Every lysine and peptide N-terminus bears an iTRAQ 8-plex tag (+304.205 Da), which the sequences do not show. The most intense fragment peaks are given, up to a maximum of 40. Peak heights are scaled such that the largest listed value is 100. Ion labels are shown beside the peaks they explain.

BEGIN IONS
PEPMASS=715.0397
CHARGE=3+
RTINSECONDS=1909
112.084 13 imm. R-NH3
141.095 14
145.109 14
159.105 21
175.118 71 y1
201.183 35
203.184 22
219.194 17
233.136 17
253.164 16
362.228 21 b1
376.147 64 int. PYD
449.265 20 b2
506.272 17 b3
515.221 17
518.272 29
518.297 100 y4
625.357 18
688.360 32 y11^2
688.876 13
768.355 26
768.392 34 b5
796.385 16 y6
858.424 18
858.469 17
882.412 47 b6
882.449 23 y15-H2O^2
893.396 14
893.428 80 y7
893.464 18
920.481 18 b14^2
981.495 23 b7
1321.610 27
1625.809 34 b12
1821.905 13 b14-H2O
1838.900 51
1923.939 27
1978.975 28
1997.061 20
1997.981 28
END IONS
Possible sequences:
#1 GSGFDNVIRPYDITER, confident
PTMs: only the fixed ones
Monoisotopic mass: 2142.1012 Da
Error: -1.8 ppm
Intensity explained: 55%
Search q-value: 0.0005
Protein: ATPase (TEU_09565, A0A097QVR1)
Residues whose order the peaks leave open: F4-D5, I8-R9, Y11-D12, I13-T14

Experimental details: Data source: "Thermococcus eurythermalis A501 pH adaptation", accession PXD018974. The sample comes from Thermococcus eurythermalis. Experimental condition: strain: A501; material: cells; medium: Thermococcales rich medium; time: mid-exponential phase; mixed conditions: pH 4, pH 7 (control), pH 9; genome: CP008887-CP008888. Proteins were subjected to digestion with trypsin. Instrument = TripleTOF 5600.